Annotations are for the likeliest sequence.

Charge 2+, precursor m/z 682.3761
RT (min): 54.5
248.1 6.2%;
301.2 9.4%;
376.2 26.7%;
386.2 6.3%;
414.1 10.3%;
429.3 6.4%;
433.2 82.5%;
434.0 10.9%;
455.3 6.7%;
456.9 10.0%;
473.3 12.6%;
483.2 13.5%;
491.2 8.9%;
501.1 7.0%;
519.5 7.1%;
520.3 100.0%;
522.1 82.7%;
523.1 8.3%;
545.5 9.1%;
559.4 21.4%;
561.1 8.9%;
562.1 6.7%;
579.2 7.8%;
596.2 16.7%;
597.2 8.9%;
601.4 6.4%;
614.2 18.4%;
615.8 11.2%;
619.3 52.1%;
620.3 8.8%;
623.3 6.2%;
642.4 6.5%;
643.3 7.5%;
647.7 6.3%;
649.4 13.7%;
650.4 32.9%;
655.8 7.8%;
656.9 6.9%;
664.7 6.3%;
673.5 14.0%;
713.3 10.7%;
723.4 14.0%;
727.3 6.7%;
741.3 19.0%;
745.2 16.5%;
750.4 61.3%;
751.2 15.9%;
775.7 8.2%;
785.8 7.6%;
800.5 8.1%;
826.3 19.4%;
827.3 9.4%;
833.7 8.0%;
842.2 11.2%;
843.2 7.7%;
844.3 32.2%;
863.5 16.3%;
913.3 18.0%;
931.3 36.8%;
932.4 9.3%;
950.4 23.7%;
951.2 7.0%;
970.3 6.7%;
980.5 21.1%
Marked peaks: 301.2 (b3), 376.2 (y1), 386.2 (a4), 414.1 (b4), 433.2 (y2), 483.2 (b5-H2O), 501.1 (b5), 520.3 (y3), 561.1 (y9(2+)), 596.2 (b6-H2O), 601.4 (y4-H2O), 614.2 (b6), 619.3 (y4), 620.3 (y4 M+1), 673.5 (precursor-H2O(2+)), 727.3 (b7-H2O), 745.2 (b7), 750.4 (y5), 751.2 (y5 M+1), 826.3 (b8-H2O), 844.3 (b8), 863.5 (y6), 913.3 (b9-H2O), 931.3 (b9), 932.4 (b9 M+1), 950.4 (y7), 970.3 (b10-H2O)
Match: DQGLSIMVSGK[TMT6plex]
Chance of being right: 0.99
Modified residues: a TMT 6/10/11-plex tag on K11
Elemental formula: C55[13C]4H103N14[15N]O19S
Monoisotopic mass: 1362.7380 Da
Mass error: -0.3 ppm
Explained intensity: 59%
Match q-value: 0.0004
Residues whose order the peaks leave open: D1-Q2

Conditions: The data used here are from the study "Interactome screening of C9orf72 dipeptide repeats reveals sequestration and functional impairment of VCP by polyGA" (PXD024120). Material from Homo sapiens was analysed. The sample: strain: HEK293T; material: cells; extract: streptavidin pull-down of biotinylated proteins; mixed conditions: BioID2 alone, BioID2-polyGP, -polyGA, -polyPA, -polyGR, -polyPR, pools. Digestion of the proteins employed trypsin. Instrument = Orbitrap Fusion Lumos; fragmentation = CID. Low-resolution MS/MS; allow 0.5 m/z on fragment masses.